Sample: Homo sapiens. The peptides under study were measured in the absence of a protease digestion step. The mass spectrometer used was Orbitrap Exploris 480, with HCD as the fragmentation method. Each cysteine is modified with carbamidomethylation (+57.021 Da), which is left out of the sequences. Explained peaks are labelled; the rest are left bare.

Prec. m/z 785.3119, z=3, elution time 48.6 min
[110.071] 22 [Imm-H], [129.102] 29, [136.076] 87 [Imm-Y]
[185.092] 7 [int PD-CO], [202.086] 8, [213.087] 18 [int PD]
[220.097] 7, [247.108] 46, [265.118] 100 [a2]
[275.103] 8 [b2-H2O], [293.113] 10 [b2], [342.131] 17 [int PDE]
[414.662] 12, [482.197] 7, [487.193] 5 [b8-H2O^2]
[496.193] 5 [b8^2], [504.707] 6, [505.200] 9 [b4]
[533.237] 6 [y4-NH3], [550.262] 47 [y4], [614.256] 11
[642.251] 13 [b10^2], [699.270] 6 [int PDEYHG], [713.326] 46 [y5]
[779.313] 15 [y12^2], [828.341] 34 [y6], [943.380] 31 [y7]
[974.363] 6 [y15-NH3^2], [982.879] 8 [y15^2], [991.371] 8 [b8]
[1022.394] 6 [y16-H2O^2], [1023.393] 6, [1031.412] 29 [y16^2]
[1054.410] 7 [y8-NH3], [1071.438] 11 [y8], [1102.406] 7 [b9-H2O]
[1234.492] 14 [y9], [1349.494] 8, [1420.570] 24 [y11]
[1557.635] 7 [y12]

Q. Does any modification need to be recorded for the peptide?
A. Modifications to report: none.

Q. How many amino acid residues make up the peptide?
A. Number of residues: 18.

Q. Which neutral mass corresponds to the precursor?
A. 2352.914 Da, found by subtracting 1.00728 from the m/z and multiplying the difference by 3.

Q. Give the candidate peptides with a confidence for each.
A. EYPDEYHGEYQDDYPRDY
Match confidence: very high

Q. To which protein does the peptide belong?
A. Calponin-3 (CNN3, Q15417), residues 303 to 320.

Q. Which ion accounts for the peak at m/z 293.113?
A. mz=293.113; ion=b2; description=the first 2 residues (EY), charge 1+

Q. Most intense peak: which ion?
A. The ion a2 gives the peak at m/z 265.118; it corresponds to the first 2 residues (EY), charge 1+, minus CO.

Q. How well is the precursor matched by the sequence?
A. A theoretical m/z of 785.3101 puts the error at +2.3 ppm.